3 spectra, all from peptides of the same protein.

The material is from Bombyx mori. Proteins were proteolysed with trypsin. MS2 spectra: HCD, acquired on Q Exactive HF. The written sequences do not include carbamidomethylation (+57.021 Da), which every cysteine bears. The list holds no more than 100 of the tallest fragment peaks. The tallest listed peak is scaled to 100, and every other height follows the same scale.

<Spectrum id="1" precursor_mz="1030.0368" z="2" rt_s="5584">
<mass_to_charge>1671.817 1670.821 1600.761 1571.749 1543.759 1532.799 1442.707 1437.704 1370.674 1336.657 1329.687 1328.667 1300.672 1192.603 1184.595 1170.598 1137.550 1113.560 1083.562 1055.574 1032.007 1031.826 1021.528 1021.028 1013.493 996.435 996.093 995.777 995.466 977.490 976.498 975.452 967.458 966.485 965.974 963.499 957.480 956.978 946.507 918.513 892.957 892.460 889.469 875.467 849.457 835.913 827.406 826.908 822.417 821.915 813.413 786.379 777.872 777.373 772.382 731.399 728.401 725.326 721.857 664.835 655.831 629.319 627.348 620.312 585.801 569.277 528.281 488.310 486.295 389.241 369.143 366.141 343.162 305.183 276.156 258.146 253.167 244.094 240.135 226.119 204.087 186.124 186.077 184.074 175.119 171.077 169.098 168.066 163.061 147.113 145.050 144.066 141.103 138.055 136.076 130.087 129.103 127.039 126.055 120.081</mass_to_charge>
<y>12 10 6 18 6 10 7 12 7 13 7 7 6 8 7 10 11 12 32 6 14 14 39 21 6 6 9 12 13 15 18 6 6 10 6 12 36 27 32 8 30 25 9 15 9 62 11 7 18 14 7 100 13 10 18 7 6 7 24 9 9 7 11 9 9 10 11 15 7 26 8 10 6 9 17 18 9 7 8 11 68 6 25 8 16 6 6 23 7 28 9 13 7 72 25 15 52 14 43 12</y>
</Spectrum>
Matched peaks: 120.081 -> immonium F | 129.103 -> y1-H2O | 130.087 -> y1-NH3 | 147.113 -> y1 | 244.094 -> internal NE | 253.167 -> b2-NH3 | 258.146 -> y2-H2O | 276.156 -> y2 | 343.162 -> internal NEV | 389.241 -> y3 | 488.310 -> y4 | 528.281 -> b4 | 585.801 -> b10++ | 620.312 -> b11-H2O++ | 627.348 -> b5 | 629.319 -> b11++ | 655.831 -> b12-H2O++ | 664.835 -> b12++ | 721.857 -> b13++ | 728.401 -> b6 | 731.399 -> y6 | 777.373 -> b14-H2O++ | 777.872 -> b14-NH3++ | 786.379 -> b14++ | 821.915 -> y15-H2O++ | 822.417 -> y15-H2O++ isotope | 826.908 -> b15-H2O++ | 827.406 -> b15-NH3++ | 835.913 -> b15++ | 875.467 -> b7 | 889.469 -> y8 | 892.460 -> b16++ | 892.957 -> b16++ isotope | 918.513 -> a8 | 946.507 -> b8 | 956.978 -> b17++ | 957.480 -> b17++ isotope | 976.498 -> y9 | 1021.028 -> precursor-H2O++ | 1021.528 -> precursor-H2O++ isotope | 1055.574 -> a9 | 1083.562 -> b9 | 1113.560 -> y10 | 1170.598 -> b10 | 1184.595 -> y11 | 1300.672 -> a12 | 1328.667 -> b12 | 1442.707 -> b13 | 1543.759 -> a14 | 1571.749 -> b14 | 1670.821 -> b15 | 1671.817 -> b15 isotope
Assignment: LREEVTFAHSSANEVLEK
P(correct): 0.99

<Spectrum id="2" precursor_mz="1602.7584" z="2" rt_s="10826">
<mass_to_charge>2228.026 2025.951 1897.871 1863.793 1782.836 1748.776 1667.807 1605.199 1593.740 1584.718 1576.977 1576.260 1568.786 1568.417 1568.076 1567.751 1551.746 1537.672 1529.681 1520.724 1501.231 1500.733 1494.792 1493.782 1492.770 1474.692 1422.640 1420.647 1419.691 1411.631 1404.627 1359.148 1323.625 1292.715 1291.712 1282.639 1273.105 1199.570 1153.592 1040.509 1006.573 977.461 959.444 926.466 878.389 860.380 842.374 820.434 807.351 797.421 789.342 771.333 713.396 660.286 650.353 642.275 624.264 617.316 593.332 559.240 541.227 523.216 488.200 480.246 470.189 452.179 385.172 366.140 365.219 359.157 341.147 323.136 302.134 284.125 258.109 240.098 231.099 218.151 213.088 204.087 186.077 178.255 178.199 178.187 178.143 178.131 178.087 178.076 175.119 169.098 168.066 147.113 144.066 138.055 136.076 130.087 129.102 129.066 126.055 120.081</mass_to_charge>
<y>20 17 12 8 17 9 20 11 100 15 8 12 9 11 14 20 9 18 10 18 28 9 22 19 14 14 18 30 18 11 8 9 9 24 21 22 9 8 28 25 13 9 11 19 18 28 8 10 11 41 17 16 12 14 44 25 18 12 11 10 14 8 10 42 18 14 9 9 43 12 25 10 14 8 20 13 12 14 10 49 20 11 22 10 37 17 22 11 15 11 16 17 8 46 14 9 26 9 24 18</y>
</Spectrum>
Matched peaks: 120.081 -> immonium F | 129.102 -> y1-H2O | 130.087 -> y1-NH3 | 147.113 -> y1 | 213.088 -> internal TE-H2O | 218.151 -> y2 | 231.099 -> internal TE | 240.098 -> b2-H2O | 258.109 -> b2 | 284.125 -> internal TEA-H2O | 302.134 -> internal TEA | 341.147 -> b3-H2O | 359.157 -> b3 | 365.219 -> y3 | 470.189 -> b4-H2O | 480.246 -> y4 | 488.200 -> b4 | 541.227 -> b5-H2O | 559.240 -> b5 | 593.332 -> y5 | 642.275 -> b6-H2O | 650.353 -> y6 | 660.286 -> b6 | 789.342 -> b7-H2O | 797.421 -> y7 | 807.351 -> b7 | 860.380 -> b8-H2O | 878.389 -> b8 | 926.466 -> y8 | 959.444 -> b9-H2O | 977.461 -> b9 | 1040.509 -> y9 | 1153.592 -> y10 | 1199.570 -> y21++ | 1273.105 -> y22++ | 1282.639 -> y11 | 1323.625 -> y23++ | 1359.148 -> y24++ | 1404.627 -> b13-H2O | 1411.631 -> b25-H2O++ | 1419.691 -> y12 | 1420.647 -> b25++ | 1422.640 -> b13 | 1529.681 -> b27++ | 1537.672 -> b14 | 1593.740 -> precursor-H2O++ | 1667.807 -> y14 | 1782.836 -> y15 | 1897.871 -> y16 | 2025.951 -> y17 | 2228.026 -> y19
Assignment: EQTEATFAVSDKDDFTHELNEFGIDFAK
P(correct): 0.99

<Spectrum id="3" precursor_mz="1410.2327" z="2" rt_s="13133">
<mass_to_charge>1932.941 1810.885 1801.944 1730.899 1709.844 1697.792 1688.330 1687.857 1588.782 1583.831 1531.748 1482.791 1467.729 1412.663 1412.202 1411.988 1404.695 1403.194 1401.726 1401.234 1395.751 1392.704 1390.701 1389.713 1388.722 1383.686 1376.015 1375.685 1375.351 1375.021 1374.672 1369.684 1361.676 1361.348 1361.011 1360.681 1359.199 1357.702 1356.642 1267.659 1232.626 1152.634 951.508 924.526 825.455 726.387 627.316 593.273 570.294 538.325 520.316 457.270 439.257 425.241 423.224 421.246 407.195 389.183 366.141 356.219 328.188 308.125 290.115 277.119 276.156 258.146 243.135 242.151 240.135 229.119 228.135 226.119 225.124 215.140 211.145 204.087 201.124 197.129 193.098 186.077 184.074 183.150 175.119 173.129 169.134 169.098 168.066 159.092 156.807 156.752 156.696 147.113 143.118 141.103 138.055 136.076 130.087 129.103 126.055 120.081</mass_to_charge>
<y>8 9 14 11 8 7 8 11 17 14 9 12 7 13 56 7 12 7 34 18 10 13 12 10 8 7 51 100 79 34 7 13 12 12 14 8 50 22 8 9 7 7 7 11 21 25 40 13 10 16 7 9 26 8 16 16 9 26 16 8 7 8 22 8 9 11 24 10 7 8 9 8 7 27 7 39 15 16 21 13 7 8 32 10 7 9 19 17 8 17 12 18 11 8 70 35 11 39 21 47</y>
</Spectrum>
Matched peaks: 120.081 -> immonium F | 129.103 -> y1-H2O | 130.087 -> y1-NH3 | 147.113 -> y1 | 215.140 -> a2 | 225.124 -> b2-H2O | 243.135 -> b2 | 258.146 -> y2-H2O | 276.156 -> y2 | 328.188 -> internal EVV | 356.219 -> b3 | 407.195 -> internal AFTS | 423.224 -> y3 | 439.257 -> b4-H2O | 457.270 -> b4 | 538.325 -> b5-H2O | 570.294 -> y4 | 627.316 -> y5 | 726.387 -> y6 | 825.455 -> y7 | 924.526 -> y8 | 1152.634 -> y10 | 1232.626 -> y22++ | 1267.659 -> y11 | 1395.751 -> y12 | 1401.234 -> precursor-H2O++ | 1401.726 -> precursor-NH3++ | 1482.791 -> y13 | 1583.831 -> y14 | 1730.899 -> y15 | 1801.944 -> y16
Assignment: ELLTVADFEAFTSKDEVVVVGFFEK
P(correct): 0.99

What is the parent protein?
Protein disulfide-isomerase (erp57, Q587N3).

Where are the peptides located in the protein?
ELLTVADFEAFTSKDEVVVVGFFEK (136-160), LREEVTFAHSSANEVLEK (175-192), EQTEATFAVSDKDDFTHELNEFGIDFAK (283-310).

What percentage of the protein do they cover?
The protein has 491 residues and they cover 71 of them (14%).